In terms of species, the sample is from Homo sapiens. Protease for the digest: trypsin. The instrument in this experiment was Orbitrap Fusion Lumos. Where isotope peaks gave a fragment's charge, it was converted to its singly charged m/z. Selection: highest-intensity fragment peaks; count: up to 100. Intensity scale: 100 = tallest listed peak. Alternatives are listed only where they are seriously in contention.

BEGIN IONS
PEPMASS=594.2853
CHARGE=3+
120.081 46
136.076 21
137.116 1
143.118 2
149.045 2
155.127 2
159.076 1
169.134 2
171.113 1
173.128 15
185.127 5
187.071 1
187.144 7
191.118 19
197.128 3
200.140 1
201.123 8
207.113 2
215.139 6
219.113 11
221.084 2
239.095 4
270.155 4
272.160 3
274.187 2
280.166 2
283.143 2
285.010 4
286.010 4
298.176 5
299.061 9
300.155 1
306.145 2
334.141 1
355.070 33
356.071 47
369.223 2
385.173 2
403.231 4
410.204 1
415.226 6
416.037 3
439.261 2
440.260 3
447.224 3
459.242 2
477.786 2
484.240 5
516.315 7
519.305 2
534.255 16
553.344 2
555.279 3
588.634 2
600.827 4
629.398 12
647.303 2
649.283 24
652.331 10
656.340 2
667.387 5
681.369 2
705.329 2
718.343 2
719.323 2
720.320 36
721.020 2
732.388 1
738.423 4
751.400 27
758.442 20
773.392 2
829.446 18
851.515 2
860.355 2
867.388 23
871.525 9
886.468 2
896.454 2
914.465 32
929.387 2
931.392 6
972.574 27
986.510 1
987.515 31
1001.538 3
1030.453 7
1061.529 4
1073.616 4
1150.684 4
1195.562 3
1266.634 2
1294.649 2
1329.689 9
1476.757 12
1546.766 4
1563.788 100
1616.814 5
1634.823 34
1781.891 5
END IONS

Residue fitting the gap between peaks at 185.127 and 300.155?
The gap amounts to 115.028; the matching residue is aspartate (D) at residue mass 115.027.

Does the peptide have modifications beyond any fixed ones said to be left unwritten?
The answer is yes: a heavy SILAC label on R16.

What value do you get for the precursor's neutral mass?
The expression (m/z − 1.00728) × 3 evaluates to 1779.834 Da.

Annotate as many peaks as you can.
120.081  imm F
136.076  imm Y
185.127  y1+
280.166  internal VPT-H2O
298.176  internal VPT
300.155  y2+
334.141  internal FAD
385.173  internal PTGE
410.204  internal VYF
447.224  y3+
484.240  internal PTGEV
534.255  y4+
647.303  internal PTGEVY
649.283  y5+
652.331  b7+
720.320  y6+
751.400  b8+
867.388  y7+
886.468  a9+
896.454  b9-H2O+
914.465  b9+
1030.453  y8+
1061.529  b10+

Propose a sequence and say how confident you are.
{"APVPTGEVYFADSFDR(+10)": "high"}

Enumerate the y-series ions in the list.
y1, y2, y3, y4, y5, y6, y7 and y8.

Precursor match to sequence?
Theoretical m/z 594.2854; mass error -0.1 ppm.

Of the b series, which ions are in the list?
b7, b8, b9 and b10.